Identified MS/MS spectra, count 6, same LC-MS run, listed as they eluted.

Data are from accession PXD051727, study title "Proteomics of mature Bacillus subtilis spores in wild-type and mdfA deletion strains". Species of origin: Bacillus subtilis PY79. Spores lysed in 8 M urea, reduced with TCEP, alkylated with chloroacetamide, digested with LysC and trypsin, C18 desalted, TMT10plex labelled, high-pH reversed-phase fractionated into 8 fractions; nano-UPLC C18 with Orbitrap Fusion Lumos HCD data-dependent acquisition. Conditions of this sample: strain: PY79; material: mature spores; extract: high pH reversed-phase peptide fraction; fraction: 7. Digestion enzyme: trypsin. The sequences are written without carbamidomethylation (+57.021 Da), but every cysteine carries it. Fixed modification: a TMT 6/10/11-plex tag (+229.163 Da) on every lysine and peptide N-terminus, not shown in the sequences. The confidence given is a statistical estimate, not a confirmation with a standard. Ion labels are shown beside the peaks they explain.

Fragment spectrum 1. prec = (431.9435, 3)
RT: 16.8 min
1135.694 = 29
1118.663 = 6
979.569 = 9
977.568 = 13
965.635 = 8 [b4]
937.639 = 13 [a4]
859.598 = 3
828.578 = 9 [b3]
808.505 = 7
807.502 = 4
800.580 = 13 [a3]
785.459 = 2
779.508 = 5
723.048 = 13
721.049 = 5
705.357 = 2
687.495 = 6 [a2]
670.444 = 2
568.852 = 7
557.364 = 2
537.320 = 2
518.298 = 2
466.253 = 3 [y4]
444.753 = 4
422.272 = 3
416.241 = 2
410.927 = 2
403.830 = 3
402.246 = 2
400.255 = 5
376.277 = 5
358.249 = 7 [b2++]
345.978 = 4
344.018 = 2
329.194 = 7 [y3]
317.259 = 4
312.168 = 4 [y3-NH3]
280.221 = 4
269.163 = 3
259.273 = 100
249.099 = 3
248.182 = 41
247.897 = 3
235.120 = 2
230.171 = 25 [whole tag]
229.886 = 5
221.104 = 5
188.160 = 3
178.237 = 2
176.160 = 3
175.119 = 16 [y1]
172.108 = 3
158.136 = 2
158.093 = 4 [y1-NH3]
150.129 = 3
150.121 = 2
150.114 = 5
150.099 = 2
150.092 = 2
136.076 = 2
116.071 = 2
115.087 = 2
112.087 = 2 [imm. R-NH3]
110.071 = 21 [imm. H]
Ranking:
  KQLHPGR - 95%
Backbone bonds with an ion: 4 of 6
Source protein: Phenylalanine--tRNA ligase beta subunit (pheT, P17922)
Protein's organism: Bacillus subtilis

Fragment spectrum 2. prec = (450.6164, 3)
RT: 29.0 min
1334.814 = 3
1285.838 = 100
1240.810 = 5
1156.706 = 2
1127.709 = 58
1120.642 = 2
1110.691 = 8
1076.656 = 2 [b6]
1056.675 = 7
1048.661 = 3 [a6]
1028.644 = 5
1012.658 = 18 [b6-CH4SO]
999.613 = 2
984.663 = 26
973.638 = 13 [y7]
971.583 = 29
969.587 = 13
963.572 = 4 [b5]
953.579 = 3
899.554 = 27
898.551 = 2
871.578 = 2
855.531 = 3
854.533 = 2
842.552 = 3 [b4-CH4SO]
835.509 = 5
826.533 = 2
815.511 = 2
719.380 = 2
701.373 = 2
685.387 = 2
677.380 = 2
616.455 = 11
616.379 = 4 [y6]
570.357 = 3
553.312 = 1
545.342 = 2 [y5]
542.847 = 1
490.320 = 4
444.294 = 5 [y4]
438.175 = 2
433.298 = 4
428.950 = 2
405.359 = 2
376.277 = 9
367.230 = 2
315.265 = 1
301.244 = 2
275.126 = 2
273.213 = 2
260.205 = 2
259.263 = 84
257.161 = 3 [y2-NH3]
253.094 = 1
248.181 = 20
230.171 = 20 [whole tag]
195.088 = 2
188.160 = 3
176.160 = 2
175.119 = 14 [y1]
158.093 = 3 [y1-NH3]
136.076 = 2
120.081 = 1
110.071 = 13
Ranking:
  M[+15.9949]KATGIVR - 85%
Backbone bonds with an ion: 7 of 7
Source protein: Stage V sporulation protein T (spoVT, P37554)
Protein's organism: Bacillus subtilis

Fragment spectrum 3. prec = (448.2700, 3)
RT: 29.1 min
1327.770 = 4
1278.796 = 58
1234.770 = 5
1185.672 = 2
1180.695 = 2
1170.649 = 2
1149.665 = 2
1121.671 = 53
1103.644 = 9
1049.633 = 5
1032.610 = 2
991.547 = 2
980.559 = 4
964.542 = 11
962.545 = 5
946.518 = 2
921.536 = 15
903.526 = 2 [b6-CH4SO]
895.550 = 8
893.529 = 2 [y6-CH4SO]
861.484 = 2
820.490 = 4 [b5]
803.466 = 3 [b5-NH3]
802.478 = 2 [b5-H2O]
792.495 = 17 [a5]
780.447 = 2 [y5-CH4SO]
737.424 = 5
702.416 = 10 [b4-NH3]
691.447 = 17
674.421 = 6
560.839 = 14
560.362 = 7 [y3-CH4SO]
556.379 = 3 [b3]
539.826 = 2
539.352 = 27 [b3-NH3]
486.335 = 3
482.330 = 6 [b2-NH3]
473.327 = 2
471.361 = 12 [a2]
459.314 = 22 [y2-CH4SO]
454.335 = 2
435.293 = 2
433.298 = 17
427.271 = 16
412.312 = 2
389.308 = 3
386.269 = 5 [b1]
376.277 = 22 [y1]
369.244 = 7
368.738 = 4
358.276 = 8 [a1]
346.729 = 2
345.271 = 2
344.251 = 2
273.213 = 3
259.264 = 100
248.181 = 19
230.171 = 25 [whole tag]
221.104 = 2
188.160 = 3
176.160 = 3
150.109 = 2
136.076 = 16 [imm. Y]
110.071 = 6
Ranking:
  RLGYTM[+15.9949]K - 98%
Backbone bonds with an ion: 4 of 6
Source protein: Homoserine dehydrogenase (hom, P19582)
Protein's organism: Bacillus subtilis

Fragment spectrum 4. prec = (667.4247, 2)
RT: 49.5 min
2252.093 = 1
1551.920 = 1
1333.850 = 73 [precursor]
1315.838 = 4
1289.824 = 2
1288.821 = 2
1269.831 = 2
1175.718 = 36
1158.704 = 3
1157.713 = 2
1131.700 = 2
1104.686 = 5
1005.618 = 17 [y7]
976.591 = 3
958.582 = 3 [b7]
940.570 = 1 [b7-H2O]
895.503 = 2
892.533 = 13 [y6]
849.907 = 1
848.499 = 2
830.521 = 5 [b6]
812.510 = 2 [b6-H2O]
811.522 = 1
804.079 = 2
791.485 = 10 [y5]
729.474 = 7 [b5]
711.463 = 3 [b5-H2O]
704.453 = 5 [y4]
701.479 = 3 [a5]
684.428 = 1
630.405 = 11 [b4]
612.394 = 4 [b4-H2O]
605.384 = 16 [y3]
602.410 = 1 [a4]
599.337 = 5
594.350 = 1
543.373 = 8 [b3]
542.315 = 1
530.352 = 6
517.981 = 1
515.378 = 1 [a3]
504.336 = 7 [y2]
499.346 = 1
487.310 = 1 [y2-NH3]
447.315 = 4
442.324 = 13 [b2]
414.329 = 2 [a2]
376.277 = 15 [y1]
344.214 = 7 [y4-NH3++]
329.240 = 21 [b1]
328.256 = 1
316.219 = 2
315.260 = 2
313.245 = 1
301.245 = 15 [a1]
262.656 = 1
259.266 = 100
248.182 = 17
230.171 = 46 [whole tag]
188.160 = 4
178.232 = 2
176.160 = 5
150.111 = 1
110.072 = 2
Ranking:
  VLTSVTQK - 99%
Backbone bonds with an ion: 7 of 7
Source protein: GTPase HflX (hflX, P94478)
Protein's organism: Bacillus subtilis

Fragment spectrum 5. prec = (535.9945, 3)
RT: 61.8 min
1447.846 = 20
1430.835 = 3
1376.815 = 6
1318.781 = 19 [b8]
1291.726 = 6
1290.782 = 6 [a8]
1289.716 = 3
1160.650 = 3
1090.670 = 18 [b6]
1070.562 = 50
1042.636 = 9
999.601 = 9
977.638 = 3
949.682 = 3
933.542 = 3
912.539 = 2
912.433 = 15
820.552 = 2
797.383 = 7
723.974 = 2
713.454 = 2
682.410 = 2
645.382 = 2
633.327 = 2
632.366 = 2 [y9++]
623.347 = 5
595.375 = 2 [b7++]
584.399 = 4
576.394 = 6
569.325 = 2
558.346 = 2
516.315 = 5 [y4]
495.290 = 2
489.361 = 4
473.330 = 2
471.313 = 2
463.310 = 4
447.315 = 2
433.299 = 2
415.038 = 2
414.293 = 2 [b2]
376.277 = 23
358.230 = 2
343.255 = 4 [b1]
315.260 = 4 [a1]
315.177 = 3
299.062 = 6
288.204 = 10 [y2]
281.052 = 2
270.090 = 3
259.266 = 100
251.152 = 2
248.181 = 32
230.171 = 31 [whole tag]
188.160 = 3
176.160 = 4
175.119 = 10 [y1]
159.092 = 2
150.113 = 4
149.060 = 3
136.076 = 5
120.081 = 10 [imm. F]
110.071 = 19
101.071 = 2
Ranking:
  LAFGKDVEIR - 98%
Backbone bonds with an ion: 6 of 9
Source protein: Oligoribonuclease NrnB (nrnB, O31824)
Protein's organism: Bacillus subtilis

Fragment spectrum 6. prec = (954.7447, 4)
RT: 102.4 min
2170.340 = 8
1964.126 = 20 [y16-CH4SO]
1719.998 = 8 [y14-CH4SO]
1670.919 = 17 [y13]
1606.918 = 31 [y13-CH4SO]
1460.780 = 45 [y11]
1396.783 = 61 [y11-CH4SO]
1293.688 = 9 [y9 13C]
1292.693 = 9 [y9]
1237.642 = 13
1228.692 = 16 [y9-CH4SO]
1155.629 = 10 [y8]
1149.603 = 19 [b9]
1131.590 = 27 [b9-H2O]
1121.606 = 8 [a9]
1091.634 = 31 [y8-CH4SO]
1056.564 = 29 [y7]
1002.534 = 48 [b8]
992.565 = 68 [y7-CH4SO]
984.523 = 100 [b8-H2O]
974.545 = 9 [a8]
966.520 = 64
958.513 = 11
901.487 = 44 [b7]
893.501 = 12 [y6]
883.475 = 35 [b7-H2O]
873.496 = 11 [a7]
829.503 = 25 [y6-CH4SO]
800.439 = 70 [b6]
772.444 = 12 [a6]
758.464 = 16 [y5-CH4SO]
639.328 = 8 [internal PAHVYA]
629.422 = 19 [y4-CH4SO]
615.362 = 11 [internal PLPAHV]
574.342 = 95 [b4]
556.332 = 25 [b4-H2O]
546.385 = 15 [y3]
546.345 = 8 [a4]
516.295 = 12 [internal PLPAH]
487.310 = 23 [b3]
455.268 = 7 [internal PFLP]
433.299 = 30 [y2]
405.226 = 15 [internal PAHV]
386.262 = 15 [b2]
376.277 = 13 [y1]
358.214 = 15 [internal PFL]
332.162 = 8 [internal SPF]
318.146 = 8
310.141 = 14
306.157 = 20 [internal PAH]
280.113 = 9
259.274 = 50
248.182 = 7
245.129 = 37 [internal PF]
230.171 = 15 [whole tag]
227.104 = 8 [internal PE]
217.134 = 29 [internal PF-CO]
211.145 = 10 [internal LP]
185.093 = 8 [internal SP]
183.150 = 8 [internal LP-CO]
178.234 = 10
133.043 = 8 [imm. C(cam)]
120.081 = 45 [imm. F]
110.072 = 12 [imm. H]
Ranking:
  GVTSPETTFSTCFGSPFLPLPAHVYAEM[+15.9949]LGK - 99%
Backbone bonds with an ion: 16 of 30
Source protein: Phosphoenolpyruvate carboxykinase (ATP) (pckA, P54418)
Protein's organism: Bacillus subtilis